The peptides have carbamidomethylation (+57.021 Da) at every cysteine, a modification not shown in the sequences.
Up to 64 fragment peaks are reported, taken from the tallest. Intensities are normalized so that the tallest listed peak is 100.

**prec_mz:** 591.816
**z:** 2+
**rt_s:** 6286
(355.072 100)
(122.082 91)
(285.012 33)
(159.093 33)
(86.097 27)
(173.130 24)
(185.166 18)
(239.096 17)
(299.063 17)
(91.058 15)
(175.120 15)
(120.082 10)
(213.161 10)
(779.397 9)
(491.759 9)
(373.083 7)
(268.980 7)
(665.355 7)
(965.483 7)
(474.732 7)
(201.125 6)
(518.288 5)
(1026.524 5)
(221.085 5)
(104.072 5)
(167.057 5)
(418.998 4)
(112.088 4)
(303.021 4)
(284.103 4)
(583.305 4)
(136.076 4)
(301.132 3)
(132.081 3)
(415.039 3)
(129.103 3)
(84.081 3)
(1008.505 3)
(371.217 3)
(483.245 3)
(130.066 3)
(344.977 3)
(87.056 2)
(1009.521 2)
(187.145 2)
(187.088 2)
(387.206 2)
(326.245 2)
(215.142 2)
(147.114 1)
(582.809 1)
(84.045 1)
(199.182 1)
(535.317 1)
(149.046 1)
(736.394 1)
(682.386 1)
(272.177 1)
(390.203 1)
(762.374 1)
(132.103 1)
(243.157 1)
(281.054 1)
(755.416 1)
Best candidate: SLWNFFGRR 99%
Modified residues: none
Chemical formula: C56H79N17O12
Share of listed intensity explained: 31%
Bonds covered: 5 of 8
Ions assigned: immonium L/I at 86.097 | immonium N at 87.056 | immonium R-NH3 at 112.088 | immonium F at 120.082 | immonium W at 159.093 | a2 at 173.130 | y1 at 175.120 | b2 at 201.125 | y3-NH3 at 371.217 | b3 at 387.206 | y6-NH3^2 at 390.203 | y7-NH3^2 at 483.245 | y7^2 at 491.759 | y4-NH3 at 518.288 | y4 at 535.317 | prec-H2O^2 at 582.809 | prec-NH3^2 at 583.305 | y5-NH3 at 665.355 | y5 at 682.386 | y6-NH3 at 779.397 | y7-NH3 at 965.483 | b8 at 1008.505

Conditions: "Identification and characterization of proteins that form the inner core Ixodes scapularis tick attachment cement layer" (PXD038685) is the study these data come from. Organisms in this study: Ixodes scapularis and Oryctolagus cuniculus. Proteins were subjected to digestion with trypsin. The experiment used Q Exactive HF as its mass spectrometer.